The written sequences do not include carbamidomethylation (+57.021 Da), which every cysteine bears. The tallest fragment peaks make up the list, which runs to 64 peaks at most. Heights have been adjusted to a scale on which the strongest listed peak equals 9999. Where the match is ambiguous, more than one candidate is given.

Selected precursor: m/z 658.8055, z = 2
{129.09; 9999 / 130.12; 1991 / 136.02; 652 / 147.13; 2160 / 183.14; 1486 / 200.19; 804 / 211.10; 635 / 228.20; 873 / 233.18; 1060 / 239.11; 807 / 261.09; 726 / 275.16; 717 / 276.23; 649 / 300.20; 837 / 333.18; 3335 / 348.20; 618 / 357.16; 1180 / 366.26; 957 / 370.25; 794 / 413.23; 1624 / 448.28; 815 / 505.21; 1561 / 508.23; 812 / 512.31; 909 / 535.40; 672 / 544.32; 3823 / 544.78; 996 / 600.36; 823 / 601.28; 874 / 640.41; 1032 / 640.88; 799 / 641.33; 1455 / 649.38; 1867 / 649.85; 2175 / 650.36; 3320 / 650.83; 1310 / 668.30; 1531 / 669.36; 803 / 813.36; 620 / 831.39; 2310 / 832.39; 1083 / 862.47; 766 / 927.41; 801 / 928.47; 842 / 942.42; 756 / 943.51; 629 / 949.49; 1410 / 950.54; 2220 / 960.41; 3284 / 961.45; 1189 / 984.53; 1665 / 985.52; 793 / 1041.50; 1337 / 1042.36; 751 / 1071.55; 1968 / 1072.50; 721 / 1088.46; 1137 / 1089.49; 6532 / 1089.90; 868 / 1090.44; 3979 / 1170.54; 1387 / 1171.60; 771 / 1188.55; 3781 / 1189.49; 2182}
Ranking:
  KVEEYYGN[+0.9840]GEK - firm
Modified residues: deamidation on N8
Elemental formula: C58H85N13O22
Theoretical neutral mass: 1315.5932 Da
Explained intensity: 56%
Bonds covered: 10 of 10
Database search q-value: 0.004
Protein: Glucose-1-phosphate thymidyltransferase (Nmar_0124, A9A1Q3)
Measured neutral mass: 1315.596 Da
Order not shown by the fragments: none
Ion assignments: 147.13 is y1 +K, 276.23 is y2 +E, 333.18 is y3 +G, 448.28 is y4 +N[+0.9840], 505.21 is y5 +G, 668.30 is y6 +Y, 831.39 is y7 +Y, 960.41 is y8 +E, 1089.49 is y9 +E, 1188.55 is y10 +V, 228.20 is b2 +KV, 357.16 is b3 +E, 649.38 is b5 +EY, 984.53 is b8 +YGN[+0.9840], 1041.50 is b9 +G, 1170.54 is b10 +E, 129.09 is y1-H2O, 813.36 is y7-H2O, 942.42 is y8-H2O, 211.10 is b2-NH3, 200.19 is a2, 649.85 is precursor-H2O(2+), 136.02 is immonium Y, 669.36 is y6+i, 832.39 is y7+i, 961.45 is y8+i, 985.52 is b8+i, 1042.36 is b9+i, 1189.49 is y10+i

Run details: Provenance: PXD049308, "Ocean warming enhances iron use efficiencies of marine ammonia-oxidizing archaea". The sample comes from Nitrosopumilus maritimus SCM1. The proteins underwent trypsin digestion. The measurements were made on Orbitrap Fusion. Expect fragment mass errors of up to 0.5 m/z.